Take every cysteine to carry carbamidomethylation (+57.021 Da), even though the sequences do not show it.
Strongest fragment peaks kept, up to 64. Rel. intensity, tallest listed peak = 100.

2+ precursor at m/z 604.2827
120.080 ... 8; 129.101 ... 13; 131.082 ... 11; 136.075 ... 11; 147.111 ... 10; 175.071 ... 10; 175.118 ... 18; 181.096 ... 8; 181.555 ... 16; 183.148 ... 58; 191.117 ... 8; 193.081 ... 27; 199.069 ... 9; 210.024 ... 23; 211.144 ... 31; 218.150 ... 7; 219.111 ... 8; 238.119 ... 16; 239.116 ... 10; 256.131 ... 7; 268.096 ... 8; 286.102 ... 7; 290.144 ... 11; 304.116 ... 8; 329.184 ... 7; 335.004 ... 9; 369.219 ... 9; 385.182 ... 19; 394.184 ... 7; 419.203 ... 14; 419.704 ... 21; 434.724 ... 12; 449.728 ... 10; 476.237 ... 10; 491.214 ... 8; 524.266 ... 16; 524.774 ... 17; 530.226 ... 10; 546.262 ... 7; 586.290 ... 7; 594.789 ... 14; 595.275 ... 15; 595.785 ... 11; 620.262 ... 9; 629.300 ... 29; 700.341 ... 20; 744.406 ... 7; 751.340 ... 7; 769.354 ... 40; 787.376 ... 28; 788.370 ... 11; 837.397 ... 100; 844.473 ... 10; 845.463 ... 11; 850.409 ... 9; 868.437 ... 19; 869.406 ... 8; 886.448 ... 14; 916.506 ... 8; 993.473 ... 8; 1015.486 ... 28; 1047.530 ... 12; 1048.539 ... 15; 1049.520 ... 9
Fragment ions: {"193.081": "y(2)", "239.116": "b(2)", "530.226": "b(5)", "629.300": "b(6)", "700.341": "b(7)", "787.376": "b(8)", "394.184": "b(8) 2+", "886.448": "b(9)", "1015.486": "b(10)", "175.071": "y(2)-H2O", "304.116": "y(3)-H2O", "769.354": "b(8)-H2O", "385.182": "b(8)-H2O 2+", "868.437": "b(9)-H2O", "434.724": "b(9)-H2O 2+", "595.275": "p-H2O 2+", "120.080": "immonium F"}
Suggested sequence: HTFSGVASVESS [99%]
Modifications: none; Formula: C51H78N14O20; Theoretical neutral mass: 1206.5517 Da; Precursor error: -0.7 ppm; Cleavages seen: 7 of 11; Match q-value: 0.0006; Taxon: Bos taurus; Observed mass: 1206.551 Da; Termini: one end was not made by the enzyme

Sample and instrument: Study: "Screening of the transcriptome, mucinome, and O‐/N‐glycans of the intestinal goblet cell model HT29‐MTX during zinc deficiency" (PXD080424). The sample was taken from Homo sapiens. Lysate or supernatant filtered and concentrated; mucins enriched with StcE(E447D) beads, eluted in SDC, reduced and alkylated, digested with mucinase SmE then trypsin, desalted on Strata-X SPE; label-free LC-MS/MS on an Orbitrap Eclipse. Digested with trypsin. Recorded with HCD fragmentation (instrument: Orbitrap Eclipse).